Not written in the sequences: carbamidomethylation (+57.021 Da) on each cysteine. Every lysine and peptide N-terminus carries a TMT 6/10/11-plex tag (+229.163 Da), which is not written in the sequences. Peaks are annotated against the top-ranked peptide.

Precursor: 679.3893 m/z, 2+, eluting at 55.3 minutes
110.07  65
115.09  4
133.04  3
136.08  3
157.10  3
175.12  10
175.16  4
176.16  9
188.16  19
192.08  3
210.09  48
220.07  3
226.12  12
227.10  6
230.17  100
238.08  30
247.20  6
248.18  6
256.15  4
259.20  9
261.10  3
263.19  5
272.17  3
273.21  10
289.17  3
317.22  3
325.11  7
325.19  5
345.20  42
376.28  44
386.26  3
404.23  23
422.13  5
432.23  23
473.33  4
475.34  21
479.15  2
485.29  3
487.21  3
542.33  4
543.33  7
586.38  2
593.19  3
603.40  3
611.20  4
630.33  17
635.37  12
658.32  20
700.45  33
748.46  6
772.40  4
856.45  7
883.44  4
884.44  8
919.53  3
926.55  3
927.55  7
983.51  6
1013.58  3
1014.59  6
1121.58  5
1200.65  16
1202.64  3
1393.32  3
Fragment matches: intact tag (230.17); internal PQV (325.19); b_1 (345.20); y_1 (376.28); a_2 (404.23); b_2 (432.23); y_2 (475.34); y_3-NH3 (586.38); y_3 (603.40); a_4 (630.33); b_4 (658.32); y_4 (700.45); b_6 (883.44); y_6 (926.55); y_7 (1013.58)
Best candidate: DSPEPQVK, near certain, 99%
Mods: only the fixed ones
Molecular formula: C54[13C]8H102N12[15N]2O19
Calculated monoisotopic mass: 1356.7655 Da
Error: -1.1 ppm
Bonds covered: 6 of 7
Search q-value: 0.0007
Taxon: Homo sapiens

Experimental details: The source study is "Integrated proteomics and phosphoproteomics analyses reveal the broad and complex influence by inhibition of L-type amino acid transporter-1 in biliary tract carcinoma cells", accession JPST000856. Species: Homo sapiens. Experimental condition: strain: KKU-100; material: biliary tract cancer cells; extract: whole proteome. For digestion, trypsin was used. MS used: Q Exactive.